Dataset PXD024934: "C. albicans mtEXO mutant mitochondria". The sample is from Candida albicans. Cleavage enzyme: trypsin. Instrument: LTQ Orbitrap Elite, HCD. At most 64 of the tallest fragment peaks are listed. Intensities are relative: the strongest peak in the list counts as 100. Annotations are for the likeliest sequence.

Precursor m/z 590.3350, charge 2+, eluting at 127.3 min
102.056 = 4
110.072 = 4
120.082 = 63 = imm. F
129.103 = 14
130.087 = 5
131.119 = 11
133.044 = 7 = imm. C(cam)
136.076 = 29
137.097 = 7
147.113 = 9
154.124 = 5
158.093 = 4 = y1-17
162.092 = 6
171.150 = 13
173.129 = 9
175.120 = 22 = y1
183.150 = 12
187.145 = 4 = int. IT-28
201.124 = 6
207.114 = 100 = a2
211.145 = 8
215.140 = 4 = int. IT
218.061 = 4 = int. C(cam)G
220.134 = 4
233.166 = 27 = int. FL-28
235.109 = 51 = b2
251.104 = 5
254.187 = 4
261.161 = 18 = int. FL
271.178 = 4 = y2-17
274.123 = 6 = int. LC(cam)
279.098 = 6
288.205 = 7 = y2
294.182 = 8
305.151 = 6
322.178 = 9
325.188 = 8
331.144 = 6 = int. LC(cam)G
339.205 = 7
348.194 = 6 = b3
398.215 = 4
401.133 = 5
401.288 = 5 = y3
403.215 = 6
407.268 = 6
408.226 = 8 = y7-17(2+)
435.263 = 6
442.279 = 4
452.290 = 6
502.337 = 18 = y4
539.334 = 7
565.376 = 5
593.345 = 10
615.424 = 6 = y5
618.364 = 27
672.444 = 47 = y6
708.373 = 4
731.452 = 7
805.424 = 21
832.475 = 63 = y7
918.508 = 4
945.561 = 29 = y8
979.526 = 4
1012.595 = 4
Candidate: SFLC(cam)GITLLR
P(correct): 99%
Close rivals: none close
Elemental formula: C53H90N14O14S | Matched intensity: 61% | Bonds covered: 8 of 9 | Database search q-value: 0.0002